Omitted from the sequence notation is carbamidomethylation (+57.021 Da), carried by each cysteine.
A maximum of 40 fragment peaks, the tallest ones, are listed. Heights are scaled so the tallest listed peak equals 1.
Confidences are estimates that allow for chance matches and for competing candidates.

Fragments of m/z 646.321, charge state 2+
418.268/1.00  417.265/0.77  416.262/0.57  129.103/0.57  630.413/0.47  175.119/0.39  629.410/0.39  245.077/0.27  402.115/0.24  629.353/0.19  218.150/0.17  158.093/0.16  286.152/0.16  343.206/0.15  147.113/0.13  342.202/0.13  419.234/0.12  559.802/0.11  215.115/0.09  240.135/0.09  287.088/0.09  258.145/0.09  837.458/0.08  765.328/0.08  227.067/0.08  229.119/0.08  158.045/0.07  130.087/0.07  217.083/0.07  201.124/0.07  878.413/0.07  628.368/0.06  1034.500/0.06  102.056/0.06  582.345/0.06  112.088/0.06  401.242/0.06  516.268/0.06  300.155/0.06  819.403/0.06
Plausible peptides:
- KEGVISEDTDAK | 90%
Mods: none
Formula: C53H90N14O23
Matched intensity: 19%
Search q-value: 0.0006
Stretches of unproven order: K1-E2, G3-V4, S6-D10
Marked peaks:
418.268/1.00(n/a)  417.265/0.77(n/a)  416.262/0.57(n/a)  129.103/0.57(y1-H2O)  630.413/0.47(n/a)  175.119/0.39(n/a)  629.410/0.39(n/a)  245.077/0.27(n/a)  402.115/0.24(n/a)  629.353/0.19(n/a)  218.150/0.17(y2)  158.093/0.16(n/a)  286.152/0.16(n/a)  343.206/0.15(n/a)  147.113/0.13(y1)  342.202/0.13(n/a)  419.234/0.12(n/a)  559.802/0.11(n/a)  215.115/0.09(n/a)  240.135/0.09(b2-H2O)  287.088/0.09(n/a)  258.145/0.09(b2)  837.458/0.08(n/a)  765.328/0.08(y7)  227.067/0.08(n/a)  229.119/0.08(n/a)  158.045/0.07(n/a)  130.087/0.07(y1-NH3)  217.083/0.07(n/a)  201.124/0.07(y2-NH3)  878.413/0.07(y8)  628.368/0.06(n/a)  1034.500/0.06(y10)  102.056/0.06(immonium E)  582.345/0.06(n/a)  112.088/0.06(n/a)  401.242/0.06(n/a)  516.268/0.06(n/a)  300.155/0.06(n/a)  819.403/0.06(n/a)

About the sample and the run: The protease used was trypsin. MS/MS on Q Exactive, fragmentation by HCD.